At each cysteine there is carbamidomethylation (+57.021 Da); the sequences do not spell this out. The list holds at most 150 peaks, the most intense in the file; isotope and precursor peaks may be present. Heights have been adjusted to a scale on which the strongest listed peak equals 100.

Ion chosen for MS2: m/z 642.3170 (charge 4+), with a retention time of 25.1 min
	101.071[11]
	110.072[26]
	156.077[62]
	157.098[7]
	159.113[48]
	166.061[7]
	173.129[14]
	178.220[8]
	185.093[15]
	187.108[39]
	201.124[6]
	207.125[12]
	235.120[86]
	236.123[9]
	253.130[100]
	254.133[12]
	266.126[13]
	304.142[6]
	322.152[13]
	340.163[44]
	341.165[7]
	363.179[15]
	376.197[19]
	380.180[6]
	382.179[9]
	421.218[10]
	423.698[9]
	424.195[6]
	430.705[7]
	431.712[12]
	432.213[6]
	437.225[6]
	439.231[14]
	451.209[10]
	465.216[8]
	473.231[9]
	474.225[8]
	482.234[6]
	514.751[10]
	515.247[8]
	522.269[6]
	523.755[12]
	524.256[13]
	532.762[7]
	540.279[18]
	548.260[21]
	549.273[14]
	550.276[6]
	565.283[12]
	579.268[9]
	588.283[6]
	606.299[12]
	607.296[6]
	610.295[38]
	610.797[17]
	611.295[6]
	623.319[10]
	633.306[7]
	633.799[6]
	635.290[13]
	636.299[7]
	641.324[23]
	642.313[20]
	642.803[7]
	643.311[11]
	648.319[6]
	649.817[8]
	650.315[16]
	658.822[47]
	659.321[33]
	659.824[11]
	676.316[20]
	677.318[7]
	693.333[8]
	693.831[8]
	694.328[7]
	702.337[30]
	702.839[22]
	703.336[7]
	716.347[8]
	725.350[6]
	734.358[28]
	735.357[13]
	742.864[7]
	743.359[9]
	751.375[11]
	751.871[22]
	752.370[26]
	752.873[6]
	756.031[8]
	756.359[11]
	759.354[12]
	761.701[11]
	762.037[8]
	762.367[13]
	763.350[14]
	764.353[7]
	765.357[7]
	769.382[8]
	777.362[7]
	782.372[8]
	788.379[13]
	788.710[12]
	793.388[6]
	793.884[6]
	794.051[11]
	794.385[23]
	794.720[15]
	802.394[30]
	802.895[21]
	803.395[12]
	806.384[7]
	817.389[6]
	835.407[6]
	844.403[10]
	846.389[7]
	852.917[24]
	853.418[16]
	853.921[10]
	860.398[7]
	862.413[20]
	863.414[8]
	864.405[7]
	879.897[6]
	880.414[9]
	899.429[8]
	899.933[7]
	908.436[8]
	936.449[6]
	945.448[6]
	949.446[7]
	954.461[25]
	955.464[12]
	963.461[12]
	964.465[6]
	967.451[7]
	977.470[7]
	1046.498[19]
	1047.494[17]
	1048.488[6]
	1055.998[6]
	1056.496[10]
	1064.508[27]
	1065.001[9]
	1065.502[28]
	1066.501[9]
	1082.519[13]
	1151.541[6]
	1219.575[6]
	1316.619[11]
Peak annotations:
  156.077 y1 +H
  253.130 y2 +P
  340.163 y3 +S
  439.231 y4 +V
  540.279 y5 +T
  769.382 y7 +QT
  954.461 y9 +GQ
  1082.519 y10 +Q
  1219.575 y11 +H
  610.295 y11^2
  1316.619 y12 +P
  658.822 y12^2
  702.337 y13^2 +S
  751.871 y14^2 +V
  802.394 y15^2 +T
  852.917 y16^2 +T
  761.701 y21^3
  794.051 y22^3 +P
  187.108 b2 +VS
  421.218 b4 +PH
  549.273 b5 +Q
  606.299 b6 +G
  734.358 b7 +Q
  862.413 b8 +Q
  431.712 b8^2
  963.461 b9 +T
  482.234 b9^2
  1064.508 b10 +T
  532.762 b10^2
  742.864 b14^2
  835.407 b16^2 +QG
  899.429 b17^2 +Q
  676.316 b19^3 +QT
  235.120 y2-H2O
  322.152 y3-H2O
  522.269 y5-H2O
  623.319 y6-H2O
  751.375 y7-H2O
  752.370 y7-NH3
  376.197 y7-H2O^2
  880.414 y8-NH3
  936.449 y9-H2O
  1065.502 y10-NH3
  649.817 y12-H2O^2
  650.315 y12-NH3^2
  693.333 y13-H2O^2
  693.831 y13-NH3^2
  743.359 y14-NH3^2
  793.388 y15-H2O^2
  793.884 y15-NH3^2
  908.436 y17-NH3^2
  588.283 b6-H2O
  716.347 b7-H2O
  844.403 b8-H2O
  945.448 b9-H2O
  473.231 b9-H2O^2
  1046.498 b10-H2O
  523.755 b10-H2O^2
  524.256 b10-NH3^2
  159.113 a2
  642.313 parent^4
  157.098 int. SP-CO
  173.129 int. TV-CO
  185.093 int. SP
  201.124 int. TV
  266.126 int. HQ
  363.179 int. PHQ
  548.260 int. PHQGQ
  101.071 imm Q
  110.072 imm H
  236.123 y2-H2O 13C
  254.133 y2 13C
  341.165 y3 13C
  432.213 b8^2 13C
  550.276 b5 13C
  610.797 y11^2 13C
  611.295 y11^2 13C2
  659.321 y12^2 13C
  659.824 y12^2 13C2
  694.328 y13-NH3^2 13C
  702.839 y13^2 13C
  703.336 y13^2 13C2
  735.357 b7 13C
  762.037 y21^3 13C
  762.367 y21^3 13C2
  794.385 y22^3 13C
  794.720 y22^3 13C2
  802.895 y15^2 13C
  803.395 y15^2 13C2
  853.418 y16^2 13C
  853.921 y16^2 13C2
  863.414 b8 13C
  899.933 b17^2 13C
  955.464 y9 13C
  964.465 b9 13C
  1047.494 b10-H2O 13C
  1048.488 b10-H2O 13C2
  1066.501 y10-NH3 13C
Shortlist:
#1 VSPHQGQQTTVSPHQGQQTTVSPH 99%
Modifications: none | Calculated monoisotopic mass: 2565.2320 Da | Precursor error: +2.7 ppm | Share of listed intensity explained: 79% | Cleavages seen: 21 of 23 | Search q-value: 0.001 | Measured neutral mass: 2565.239 Da | Order not fixed by the main ion series: V1-S2, Q18-T19

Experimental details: The study covers Hordeum vulgare subsp. vulgare and Komagataella phaffii. These are peptides measured without any protease digest. Run on Orbitrap Fusion Lumos, fragmented with HCD.